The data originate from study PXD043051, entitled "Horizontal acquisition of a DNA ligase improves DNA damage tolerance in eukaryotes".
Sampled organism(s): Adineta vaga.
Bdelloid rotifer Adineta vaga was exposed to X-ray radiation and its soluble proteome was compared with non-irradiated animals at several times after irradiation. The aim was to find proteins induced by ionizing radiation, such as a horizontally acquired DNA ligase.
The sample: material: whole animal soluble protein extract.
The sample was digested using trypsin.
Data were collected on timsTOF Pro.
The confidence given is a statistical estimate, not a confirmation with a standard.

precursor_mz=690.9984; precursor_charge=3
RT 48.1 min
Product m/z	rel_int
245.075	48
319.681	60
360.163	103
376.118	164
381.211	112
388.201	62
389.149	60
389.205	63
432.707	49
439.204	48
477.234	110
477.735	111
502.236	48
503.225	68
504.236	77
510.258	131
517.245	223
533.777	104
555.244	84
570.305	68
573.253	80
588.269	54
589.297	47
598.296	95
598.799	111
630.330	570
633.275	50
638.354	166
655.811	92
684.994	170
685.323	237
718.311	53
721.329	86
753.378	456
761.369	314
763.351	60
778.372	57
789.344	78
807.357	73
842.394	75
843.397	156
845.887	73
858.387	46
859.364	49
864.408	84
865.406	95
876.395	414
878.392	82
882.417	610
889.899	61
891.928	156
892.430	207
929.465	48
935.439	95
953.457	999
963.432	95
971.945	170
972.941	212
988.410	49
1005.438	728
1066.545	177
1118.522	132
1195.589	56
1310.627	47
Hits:
1. KC[+57.0215]VELMDEIAEDKESFK | confident
Modified residues: carbamidomethylation on C2
Elemental formula: C88H143N21O32S2
Calculated monoisotopic mass: 2069.9649 Da
Share of listed intensity explained: 84%
Cleavages seen: 14 of 16
Precursor neutral mass: 2069.973 Da
Order taken from the database: S15-K17
Fragment ions:
| m/z | ion |
|---|---|
| 953.457 | y(8) |
| 1005.438 | b(8) |
| 882.417 | y(7) |
| 630.330 | b(5) |
| 753.378 | y(6) |
| 876.395 | b(7) |
| 761.369 | b(6) |
| 685.323 | parent-NH3^3+ |
| 517.245 | b(4) |
| 892.430 | y(15)^2+ iso1 |
| 1066.545 | y(9) |
| 971.945 | y(16)^2+ |
| 684.994 | parent-H2O^3+ |
| 638.354 | y(5) |
| 376.118 | internal MDE |
| 891.928 | y(15)^2+ |
| 1118.522 | b(9) |
| 510.258 | y(4) |
| 381.211 | y(3) |
| 598.799 | y(10)^2+ iso1 |
| 477.735 | y(8)^2+ iso1 |
| 477.234 | y(8)^2+ |
| 533.777 | y(9)^2+ |
| 865.406 | y(7)-NH3 |
| 963.432 | y(16)-NH3^2+ |
| 598.296 | y(10)^2+ |
| 935.439 | y(8)-H2O |
| 655.811 | y(11)^2+ |
| 721.329 | y(12)^2+ |
| 864.408 | y(7)-H2O |
| 842.394 | y(14)^2+ |
| 845.887 | b(14)^2+ |
| 503.225 | b(8)^2+ |
| 388.201 | b(3) |
| 319.681 | y(5)^2+ |
| 389.149 | internal C[+57.0215]VE |
| 1195.589 | y(10) |
| 859.364 | b(7)-NH3 |
| 432.707 | y(7)-H2O^2+ |
| 988.410 | b(8)-NH3 |
| 502.236 | internal C[+57.0215]VEL |
| 245.075 | internal DE |
| 589.297 | y(10)-H2O^2+ |
| 1310.627 | y(11) |
| 858.387 | b(7)-H2O |